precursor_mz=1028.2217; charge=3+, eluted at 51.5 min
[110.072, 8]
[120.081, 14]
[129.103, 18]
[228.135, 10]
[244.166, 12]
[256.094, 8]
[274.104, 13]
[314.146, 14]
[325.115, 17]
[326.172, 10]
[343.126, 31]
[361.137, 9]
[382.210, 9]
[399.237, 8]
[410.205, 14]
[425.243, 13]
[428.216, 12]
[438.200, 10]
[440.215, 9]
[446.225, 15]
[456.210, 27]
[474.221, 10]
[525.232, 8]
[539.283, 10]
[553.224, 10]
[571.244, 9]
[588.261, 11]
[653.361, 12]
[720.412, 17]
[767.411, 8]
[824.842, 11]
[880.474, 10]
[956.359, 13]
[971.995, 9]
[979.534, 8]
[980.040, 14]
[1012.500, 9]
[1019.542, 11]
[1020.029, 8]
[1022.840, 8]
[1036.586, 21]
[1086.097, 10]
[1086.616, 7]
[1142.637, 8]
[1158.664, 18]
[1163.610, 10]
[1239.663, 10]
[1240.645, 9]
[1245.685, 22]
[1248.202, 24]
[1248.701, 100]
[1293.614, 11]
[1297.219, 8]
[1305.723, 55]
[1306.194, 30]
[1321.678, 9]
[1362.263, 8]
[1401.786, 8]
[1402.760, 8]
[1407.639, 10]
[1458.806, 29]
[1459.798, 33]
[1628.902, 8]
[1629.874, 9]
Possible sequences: {"N[+0.9840]GTSINPDLVIDLTGIGGVSPDLISKFNPK": 0.85}
Modifications: deamidation on N1; Elemental formula: C137H224N34O46; Error: +6.4 ppm; Share of listed intensity explained: 44%; Backbone bonds with an ion: 13 of 29; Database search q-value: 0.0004; Protein match: Uncharacterized protein (MMP1498, Q6LX54); Location: 100-129; Species: Methanococcus maripaludis
Fragment assignments: y2 at 244.17, y6 at 720.41, y10 at 1158.66, y11 at 1245.69, y13 at 1401.79, y14 at 1458.81, y16 at 1628.90, y19(2+) at 979.53, y24(2+) at 1248.20, b3 at 274.10, b4 at 361.14, b5 at 474.22, b6 at 588.26, b10 at 1012.50, y1-H2O at 129.10, y24-NH3(2+) at 1239.66, b3-H2O at 256.09, b4-H2O at 343.13, b5-H2O at 456.21, b6-NH3 at 571.24, a5 at 446.23, int GIG at 228.14, int PDL at 326.17, int PDLV at 425.24, int INPD at 440.22, imm. F at 120.08, y19(2+) isotope at 980.04, y14 isotope at 1459.80

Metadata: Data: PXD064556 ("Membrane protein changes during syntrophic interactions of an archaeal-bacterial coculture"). Species in the dataset: Nitratidesulfovibrio vulgaris str. Hildenborough and Methanococcus maripaludis S2. Sample conditions: material: whole cells; medium: CCMA medium, anaerobic, 37 °C; time: stationary phase. Protease: trypsin. How were the spectra acquired? On Orbitrap Exploris 480, using HCD.